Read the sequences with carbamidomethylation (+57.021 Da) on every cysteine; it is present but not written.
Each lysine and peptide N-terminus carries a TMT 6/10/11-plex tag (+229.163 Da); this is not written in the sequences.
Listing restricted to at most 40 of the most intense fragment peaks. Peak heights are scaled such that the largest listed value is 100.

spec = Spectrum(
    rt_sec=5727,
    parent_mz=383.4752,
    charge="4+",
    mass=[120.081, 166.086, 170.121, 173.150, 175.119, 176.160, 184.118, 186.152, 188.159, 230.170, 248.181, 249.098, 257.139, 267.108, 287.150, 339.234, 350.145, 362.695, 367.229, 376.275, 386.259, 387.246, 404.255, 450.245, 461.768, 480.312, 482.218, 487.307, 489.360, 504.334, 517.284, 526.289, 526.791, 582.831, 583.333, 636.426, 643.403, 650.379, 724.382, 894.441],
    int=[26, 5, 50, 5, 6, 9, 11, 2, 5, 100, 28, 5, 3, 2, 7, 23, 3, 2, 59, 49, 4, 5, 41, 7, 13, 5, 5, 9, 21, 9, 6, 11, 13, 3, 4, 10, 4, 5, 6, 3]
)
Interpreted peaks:
y1+ +K: 376.275
y2+ +Q: 504.334
y4++ +FR: 404.255
y5++ +D: 461.768
y6++ +E: 526.289
y7++ +L: 582.831
b1+ +H: 367.229
b1++: 184.118
b2+ +L: 480.312
b4+ +ED: 724.382
b4++: 362.695
y2-NH3+: 487.307
y3-NH3+: 643.403
y6-H2O++: 517.284
a1+: 339.234
F immonium: 120.081
tag ion: 230.170
y6++ M+1: 526.791
Possible peptides:
* HLEDFRQK (99%)
Mods: only the fixed ones
Elemental formula: C63[13C]8H113N17[15N]2O18
Calculated monoisotopic mass: 1529.8720 Da
Mass error: -0.2 ppm
Matched intensity: 67%
Bond coverage: 6 of 7
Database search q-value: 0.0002
From protein: Rho guanine nucleotide exchange factor 12 (ARHGEF12, Q9NZN5)

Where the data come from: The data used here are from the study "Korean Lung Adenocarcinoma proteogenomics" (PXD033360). Source species: Homo sapiens. The protease used was trypsin. Mass spectrometer: Q Exactive. Fragmentation method: HCD.